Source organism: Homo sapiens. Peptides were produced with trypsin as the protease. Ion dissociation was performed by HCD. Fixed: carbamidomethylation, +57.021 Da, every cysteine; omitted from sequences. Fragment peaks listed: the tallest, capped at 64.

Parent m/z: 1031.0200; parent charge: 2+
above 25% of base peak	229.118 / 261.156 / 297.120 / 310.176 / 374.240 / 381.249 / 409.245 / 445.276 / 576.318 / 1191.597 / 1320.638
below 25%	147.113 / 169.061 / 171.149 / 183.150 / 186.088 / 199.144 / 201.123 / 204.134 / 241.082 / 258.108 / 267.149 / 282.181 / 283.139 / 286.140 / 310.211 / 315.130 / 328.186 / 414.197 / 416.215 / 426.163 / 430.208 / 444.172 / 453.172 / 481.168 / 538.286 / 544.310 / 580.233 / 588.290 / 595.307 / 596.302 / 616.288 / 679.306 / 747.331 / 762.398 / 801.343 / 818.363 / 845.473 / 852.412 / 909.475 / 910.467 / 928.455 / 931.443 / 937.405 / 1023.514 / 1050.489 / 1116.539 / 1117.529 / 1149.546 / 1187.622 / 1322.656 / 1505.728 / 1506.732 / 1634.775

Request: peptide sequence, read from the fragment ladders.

The precursor ion (m/z 1031.0200, charge 2+) has a neutral mass of 2060.025 Da.

Beginning at water plus a proton (19.018), read the y ions from the C-terminus:
y1 147.113: +128.095 = K
y2 204.134: +57.021 = G
y3 261.156: +57.022 = G
y4 374.240: +113.084 = L/I
y5 445.276: +71.036 = A
y6 576.318: +131.042 = M
y7 762.398: +186.080 = W
y8 909.475: +147.077 = F
y9 1023.514: +114.039 = N
y11 1191.597: +168.083 = a gap, perhaps A + P
y12 1320.638: +129.041 = E
y14 1505.728: +185.090 = a gap, perhaps A + N, or G + Q
y15 1634.775: +129.047 = E
Spacing between the final y ion and MH+: 426.26 = residues left unassigned

b ions: N-terminus first, starting mass one proton (1.007):
b2 229.118: +228.111 = a gap, perhaps D + L/I, or E + V, or M + P
b3 328.186: +99.068 = V

From b 328.186, y 1634.775 and the neutral mass: 99.08 = V

Sequence with mass gaps: [gap 228.111]VVE[gap 185.090]E[gap 168.083]NFWMALGGK. L stands for leucine or isoleucine, which have the same mass.

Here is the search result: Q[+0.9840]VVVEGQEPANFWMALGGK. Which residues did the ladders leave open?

228.111: Q[+0.9840]V, 228.111 by calculation
185.090: GQ, 185.080 by calculation
168.083: PA, 168.090 by calculation
Whole peptide: calculated 2060.004 Da, measured 2060.025.

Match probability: 85%
Lower-ranked matches: QVVVEGQEPANFWMALGGK as its M+1 isotope, 5%
Fragment assignments for the leading candidate: y1 at 147.113, y2 at 204.134, y3 at 261.156, y4 at 374.240, y5 at 445.276, y6 at 576.318, y7 at 762.398, y8 at 909.475, y9 at 1023.514, y11 at 1191.597, y11++ at 596.302, y12 at 1320.638, y14 at 1505.728, y15 at 1634.775, b2 at 229.118, b3 at 328.186, b3-H2O at 310.176, b4-H2O at 409.245, b5-H2O at 538.286, b6-H2O at 595.307, b8-H2O at 852.412, a2 at 201.123, VV-CO internal at 171.149, GQ internal at 186.088, VV internal at 199.144, QE internal at 258.108, PAN internal at 283.139, VEG internal at 286.140, EGQ-H2O internal at 297.120, EGQ internal at 315.130, VEGQ internal at 414.197, PANF internal at 430.208, EGQE internal at 444.172, PANFW internal at 616.288, PANFWM internal at 747.331, y14 13C at 1506.732